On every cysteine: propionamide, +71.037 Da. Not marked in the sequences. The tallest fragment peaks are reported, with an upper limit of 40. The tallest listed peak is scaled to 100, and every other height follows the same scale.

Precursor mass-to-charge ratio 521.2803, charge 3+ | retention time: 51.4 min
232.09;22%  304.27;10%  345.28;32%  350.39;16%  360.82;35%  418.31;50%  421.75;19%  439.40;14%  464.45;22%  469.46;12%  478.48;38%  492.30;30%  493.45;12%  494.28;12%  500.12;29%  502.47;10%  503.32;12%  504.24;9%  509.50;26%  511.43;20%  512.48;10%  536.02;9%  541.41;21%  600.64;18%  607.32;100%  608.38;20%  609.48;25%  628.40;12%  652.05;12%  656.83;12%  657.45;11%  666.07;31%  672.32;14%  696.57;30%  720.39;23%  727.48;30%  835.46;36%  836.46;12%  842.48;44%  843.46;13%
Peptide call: GIKLESVDLDM(ox)LGR
Reliability: confident
PTMs: oxidation on M11
Elemental formula: C66H116N18O23S
Theoretical neutral mass: 1560.8181 Da
Matched intensity: 76%
Bond coverage: 9 of 13
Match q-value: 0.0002
Order taken from the database: G1-I2, K3-E5, G13-R14
Annotation:
607.32: y5
418.31: y7^2
842.48: b8
478.48: b9^2
835.46: y7
360.82: y6^2
345.28: y3
666.07: b12^2
696.57: y12^2
492.30: y4
727.48: b7
609.48: b11^2
720.39: y6
232.09: y2
541.41: b5
608.38: y5 iso1
511.43: y9^2
421.75: b8^2
843.46: b8 iso1
836.46: y7 iso1
628.40: b6
469.46: b9-18^2
493.45: y4 iso1
502.47: y9-18^2 or y13^3
304.27: y5^2
536.02: b10^2

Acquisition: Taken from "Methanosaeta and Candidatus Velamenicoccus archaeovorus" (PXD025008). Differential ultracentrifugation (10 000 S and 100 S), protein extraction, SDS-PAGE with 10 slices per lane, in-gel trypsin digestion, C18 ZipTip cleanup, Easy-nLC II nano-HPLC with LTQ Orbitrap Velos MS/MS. Protease used: trypsin. The spectra come from LTQ Orbitrap Velos, and fragmentation was by CID. Fragment m/z values are accurate only to about 0.5.